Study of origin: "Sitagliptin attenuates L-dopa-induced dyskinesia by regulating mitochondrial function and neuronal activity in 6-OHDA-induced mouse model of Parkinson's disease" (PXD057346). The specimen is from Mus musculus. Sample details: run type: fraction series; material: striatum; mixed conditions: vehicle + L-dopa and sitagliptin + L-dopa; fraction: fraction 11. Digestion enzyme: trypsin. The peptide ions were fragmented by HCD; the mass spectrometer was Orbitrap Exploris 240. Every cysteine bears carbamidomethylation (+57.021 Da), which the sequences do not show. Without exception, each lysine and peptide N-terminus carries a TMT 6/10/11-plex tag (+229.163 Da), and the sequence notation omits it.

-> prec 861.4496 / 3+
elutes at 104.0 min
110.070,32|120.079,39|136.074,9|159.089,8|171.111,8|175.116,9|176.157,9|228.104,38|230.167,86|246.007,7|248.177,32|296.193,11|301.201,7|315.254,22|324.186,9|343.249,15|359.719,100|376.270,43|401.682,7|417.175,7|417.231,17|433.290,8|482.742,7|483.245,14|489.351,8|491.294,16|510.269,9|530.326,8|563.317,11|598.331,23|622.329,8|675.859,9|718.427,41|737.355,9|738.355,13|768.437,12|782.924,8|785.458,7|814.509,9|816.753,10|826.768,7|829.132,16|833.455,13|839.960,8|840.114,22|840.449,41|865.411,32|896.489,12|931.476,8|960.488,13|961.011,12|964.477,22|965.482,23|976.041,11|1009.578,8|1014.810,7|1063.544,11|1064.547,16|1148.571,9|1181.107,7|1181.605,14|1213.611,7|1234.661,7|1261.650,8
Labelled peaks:
mz,ion
359.719,y4 2+
230.167,intact tag
376.270,y1
718.427,y4
840.449,precursor-CH4SO 3+ isotope
120.079,imm(F)
598.331,b4-CH4SO
840.114,precursor-CH4SO 3+
315.254,a1
417.231,y5 2+
491.294,y2
343.249,b1
833.455,y5
960.488,b7
768.437,b6-CH4SO
961.011,y14 2+
896.489,b7-CH4SO
510.269,y6 2+
1148.571,y7
1261.650,y8
159.089,imm(W)
1009.578,b8-CH4SO
622.329,y8-H2O 2+
Call: LM[Oxidation]GDLGQLTFLEWDARDK
Estimated probability: 99%
Modified residues: oxidation on M2; Elemental formula: C110[13C]8H186N26[15N]2O34S; Calculated monoisotopic mass: 2581.3616 Da; Precursor mass error: -13.4 ppm; Share of listed intensity explained: 54%; Bond coverage: 10 of 17; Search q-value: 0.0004; Taxon: Mus musculus